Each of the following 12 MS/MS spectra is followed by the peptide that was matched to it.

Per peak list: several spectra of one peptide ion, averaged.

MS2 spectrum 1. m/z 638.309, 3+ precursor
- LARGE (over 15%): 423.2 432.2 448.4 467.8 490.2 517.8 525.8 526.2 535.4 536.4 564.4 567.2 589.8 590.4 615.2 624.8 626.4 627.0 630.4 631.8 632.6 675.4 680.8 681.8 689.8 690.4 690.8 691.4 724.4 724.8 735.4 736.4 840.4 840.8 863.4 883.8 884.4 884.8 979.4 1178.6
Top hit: LSESFTDQAAQVTSDVSK
Probability: 90%
Close rivals: -
Identified fragments:
- y7, 735.4
- y5, 535.4
- p-H2O+++, 632.6
- b13++, 689.8
- b10++, 525.8
- b11++, 589.8
- y8, 863.4
- b17++, 884.4
- b11, 1178.6
- y4, 448.4
- b12-H2O++, 630.4
- b16++, 840.4
- y12++, 624.8
- y5 iso1, 536.4
- y13++, 675.4
- y7 iso1, 736.4
- b5, 564.4
- b14-H2O++, 724.4
- b13-H2O++, 680.8
- b9, 979.4
- b9++, 490.2
- y9++, 467.8
- y11++, 567.2
- y8++, 432.2

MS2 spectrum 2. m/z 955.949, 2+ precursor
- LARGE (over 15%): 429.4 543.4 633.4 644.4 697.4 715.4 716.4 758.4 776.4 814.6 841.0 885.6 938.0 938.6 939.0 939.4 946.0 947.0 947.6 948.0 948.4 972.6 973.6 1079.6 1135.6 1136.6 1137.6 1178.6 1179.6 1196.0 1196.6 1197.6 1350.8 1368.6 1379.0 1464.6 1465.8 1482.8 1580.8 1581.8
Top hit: C(+57.02)AVSDSGVYSAVATNPQGK
Probability: 99%
Close rivals: -
Identified fragments:
- y7, 715.4
- y6, 644.4
- y11, 1135.6
- p-H2O++, 947.0
- y11 iso1, 1136.6
- y5, 543.4
- b12, 1196.6
- y10, 972.6
- y7 iso1, 716.4
- y8, 814.6
- y4, 429.4
- b12-H2O, 1178.6
- y16, 1580.8
- b15, 1482.8
- y9, 885.6
- y16 iso1, 1581.8
- y14, 1379.0
- b12 iso1, 1197.6
- b15-H2O, 1464.6
- b12-H2O iso1, 1179.6
- y10 iso1, 973.6
- y7-H2O, 697.4
- b8, 776.4
- b14, 1368.6
- b8-H2O, 758.4
- b14-H2O, 1350.8
- b11-H2O, 1079.6

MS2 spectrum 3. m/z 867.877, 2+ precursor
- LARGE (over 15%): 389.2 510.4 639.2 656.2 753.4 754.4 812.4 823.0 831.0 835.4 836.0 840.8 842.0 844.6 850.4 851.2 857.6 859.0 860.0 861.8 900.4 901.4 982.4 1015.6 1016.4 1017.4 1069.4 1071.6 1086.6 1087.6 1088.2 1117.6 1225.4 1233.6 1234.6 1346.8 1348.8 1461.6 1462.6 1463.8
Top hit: IC(+57.02)DLM(+15.99)ADFNEFSTR
Probability: 99%
Close rivals: -
Identified fragments:
- y8, 1015.6
- y6, 753.4
- y9, 1086.6
- y7, 900.4
- b3, 389.2
- y12, 1461.6
- y4, 510.4
- y6 iso1, 754.4
- y9 iso1, 1087.6
- y8 iso1, 1016.4
- y10, 1233.6
- y10 iso1, 1234.6
- b7, 835.4
- y7 iso1, 901.4
- y11, 1346.8
- b8, 982.4
- p-H2O++, 859.0
- y12 iso1, 1462.6
- y5, 639.2
- b10, 1225.4
- y9-NH3, 1069.4

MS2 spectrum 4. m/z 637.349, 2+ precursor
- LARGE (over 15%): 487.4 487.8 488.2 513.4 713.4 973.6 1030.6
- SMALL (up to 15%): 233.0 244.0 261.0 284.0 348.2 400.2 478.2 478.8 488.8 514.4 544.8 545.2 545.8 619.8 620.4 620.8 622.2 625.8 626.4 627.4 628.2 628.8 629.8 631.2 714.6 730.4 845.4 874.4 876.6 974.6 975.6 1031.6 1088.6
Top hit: GQDPYSILRPK
Probability: 99%
Close rivals: -
Identified fragments:
- y8++, 487.4
- y8, 973.6
- y6, 713.4
- y4, 513.4
- b9, 1030.6
- y8 iso1, 974.6
- y9++, 544.8
- y6 iso1, 714.6
- y5, 626.4
- y8-H2O++, 478.2
- b9 iso1, 1031.6
- y3, 400.2
- y9, 1088.6
- y4 iso1, 514.4
- b8, 874.4
- y2, 244.0
- y7, 876.6
- b6-NH3, 631.2
- b3-NH3, 284.0
- y5 iso1, 627.4

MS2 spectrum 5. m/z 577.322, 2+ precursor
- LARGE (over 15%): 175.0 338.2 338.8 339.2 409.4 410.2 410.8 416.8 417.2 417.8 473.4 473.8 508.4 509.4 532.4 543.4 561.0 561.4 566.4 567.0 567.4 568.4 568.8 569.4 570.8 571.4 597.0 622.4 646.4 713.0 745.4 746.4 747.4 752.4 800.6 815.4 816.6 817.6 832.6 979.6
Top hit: Q(-17.03)PLPLNVAYR
Probability: 99%
Close rivals: -
Identified fragments:
- y7++, 416.8
- y3, 409.4
- b7, 745.4
- y2, 338.2
- y5, 622.4
- y7, 832.6
- b8, 816.6
- b7 iso1, 746.4
- y8++, 473.4
- b8 iso1, 817.6
- b5, 532.4
- y4, 508.4
- b9, 979.6
- b6, 646.4
- y3 iso1, 410.2
- y1, 175.0

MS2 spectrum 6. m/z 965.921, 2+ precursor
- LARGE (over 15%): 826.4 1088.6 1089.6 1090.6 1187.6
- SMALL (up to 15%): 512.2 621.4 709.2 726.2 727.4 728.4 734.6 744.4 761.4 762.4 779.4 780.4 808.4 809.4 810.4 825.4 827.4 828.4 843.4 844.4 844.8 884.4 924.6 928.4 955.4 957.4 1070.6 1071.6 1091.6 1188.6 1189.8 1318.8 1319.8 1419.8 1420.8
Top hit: M(+15.99)SNYTMVPQEIMDNNK
Probability: 90%
Close rivals: -
Identified fragments:
- y9, 1088.6
- y9 iso1, 1089.6
- y10, 1187.6
- b7-NH3, 826.4
- b7-H2O, 825.4
- y10 iso1, 1188.6
- b7, 843.4
- b7-NH3 iso1, 827.4
- y6, 734.6
- b6, 744.4
- y5, 621.4
- y9-NH3, 1071.6
- y12, 1419.8
- y11, 1318.8
- b4, 512.2
- y9-H2O, 1070.6
- y11 iso1, 1319.8
- b7 iso1, 844.4
- y12 iso1, 1420.8

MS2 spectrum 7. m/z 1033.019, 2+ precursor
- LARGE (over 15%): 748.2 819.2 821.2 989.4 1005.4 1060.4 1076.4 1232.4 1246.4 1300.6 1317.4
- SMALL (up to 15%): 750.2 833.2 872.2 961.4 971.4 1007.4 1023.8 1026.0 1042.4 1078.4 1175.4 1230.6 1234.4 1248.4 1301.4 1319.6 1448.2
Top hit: EGITVYAVGVAWAPM(+15.99)EDLK
Probability: 90%
Close rivals: -
Identified fragments:
- y7, 819.2
- y6, 748.2
- y8, 1005.4
- y9, 1076.4
- b12, 1246.4
- b13, 1317.4
- y11, 1232.4
- b11, 1060.4
- b10, 989.4
- b10-H2O, 971.4
- b11-H2O, 1042.4
- y10, 1175.4
- p-H2O++, 1023.8
- b8, 833.2
- b9-H2O, 872.2
- a10, 961.4

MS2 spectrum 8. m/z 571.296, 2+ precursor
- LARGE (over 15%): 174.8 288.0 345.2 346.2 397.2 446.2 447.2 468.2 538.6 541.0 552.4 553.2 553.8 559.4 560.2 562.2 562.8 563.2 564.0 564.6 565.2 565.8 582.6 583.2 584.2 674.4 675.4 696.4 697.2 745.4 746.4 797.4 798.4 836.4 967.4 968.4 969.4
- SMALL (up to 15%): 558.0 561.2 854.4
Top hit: Q(-17.03)GVEADITGLR
Probability: 99%
Close rivals: -
Identified fragments:
- y4, 446.2
- y3, 345.2
- b8, 797.4
- b10, 967.4
- b7, 696.4
- b6, 583.2
- y6, 674.4
- b10 iso1, 968.4
- p-H2O++, 562.2
- y7, 745.4
- b8 iso1, 798.4
- y5, 559.4
- b5, 468.2
- y6 iso1, 675.4
- b4, 397.2
- y4 iso1, 447.2
- b9-H2O, 836.4
- b6-H2O, 565.2
- b6 iso1, 584.2
- y7 iso1, 746.4
- b9, 854.4

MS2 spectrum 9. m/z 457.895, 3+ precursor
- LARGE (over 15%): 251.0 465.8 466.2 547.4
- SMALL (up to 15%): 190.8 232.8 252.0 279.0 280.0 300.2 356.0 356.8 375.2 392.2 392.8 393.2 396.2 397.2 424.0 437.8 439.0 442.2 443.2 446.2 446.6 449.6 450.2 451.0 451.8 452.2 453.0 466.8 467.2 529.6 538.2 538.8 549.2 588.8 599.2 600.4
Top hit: DYYFALSHTVR
Probability: 99%
Close rivals: -
Identified fragments:
- y9++, 547.4
- y8++, 465.8
- a2, 251.0
- b2, 279.0
- p-H2O+++, 452.2
- y7++, 392.2
- b3, 442.2
- y6++, 356.8

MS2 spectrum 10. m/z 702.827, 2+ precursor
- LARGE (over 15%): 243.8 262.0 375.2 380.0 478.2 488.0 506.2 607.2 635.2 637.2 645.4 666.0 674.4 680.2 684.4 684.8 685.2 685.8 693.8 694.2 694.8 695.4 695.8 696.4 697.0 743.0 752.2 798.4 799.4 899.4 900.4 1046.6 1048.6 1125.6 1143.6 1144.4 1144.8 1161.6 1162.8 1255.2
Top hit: DQDFTYM(+15.99)ILSR
Probability: 99%
Close rivals: -
Identified fragments:
- p-H2O++, 693.8
- y7, 899.4
- y2, 262.0
- y3, 375.2
- y5, 635.2
- y9, 1161.6
- b9, 1143.6
- y8, 1046.6
- y6, 798.4
- b9 iso1, 1144.4
- y10++, 645.4
- b2, 243.8
- y7 iso1, 900.4
- b4-H2O or y4, 488.0
- b6-H2O, 752.2
- b4, 506.2
- b5, 607.2
- a4, 478.2
- y6 iso1, 799.4

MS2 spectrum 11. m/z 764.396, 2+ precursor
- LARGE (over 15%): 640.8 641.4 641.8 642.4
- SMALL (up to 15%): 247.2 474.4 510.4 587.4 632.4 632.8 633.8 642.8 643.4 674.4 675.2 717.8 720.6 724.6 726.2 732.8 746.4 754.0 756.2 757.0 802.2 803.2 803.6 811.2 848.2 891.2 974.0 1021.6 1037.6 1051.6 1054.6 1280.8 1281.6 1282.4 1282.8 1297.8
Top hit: FVPFSFESILEGR
Probability: 99%
Close rivals: -
Identified fragments:
- y11++, 641.4
- y11-H2O++, 632.4
- y7, 803.6
- y9, 1037.6
- y6, 674.4
- b2, 247.2
- y4, 474.4
- y5, 587.4
- b9, 1054.6

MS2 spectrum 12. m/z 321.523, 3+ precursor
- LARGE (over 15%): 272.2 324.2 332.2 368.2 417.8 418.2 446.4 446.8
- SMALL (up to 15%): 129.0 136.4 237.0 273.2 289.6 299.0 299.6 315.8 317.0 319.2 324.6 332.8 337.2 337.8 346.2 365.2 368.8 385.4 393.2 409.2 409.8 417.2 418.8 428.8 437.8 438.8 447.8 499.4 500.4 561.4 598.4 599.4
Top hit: AGVHVNLPR
Probability: 99%
Close rivals: -
Identified fragments:
- y7++, 417.8
- y8++, 446.4
- y2, 272.2
- y6++ or y3-NH3, 368.2
- p-H2O+++, 315.8
- y5, 598.4
- y4, 499.4
- b2, 129.0
- y3, 385.4
- b7++, 346.2
- b4, 365.2
- y5 iso1, 599.4

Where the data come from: Derived from Danio rerio. For these spectra the fragmentation method was CID. Expect fragment mass errors of up to 0.5 m/z.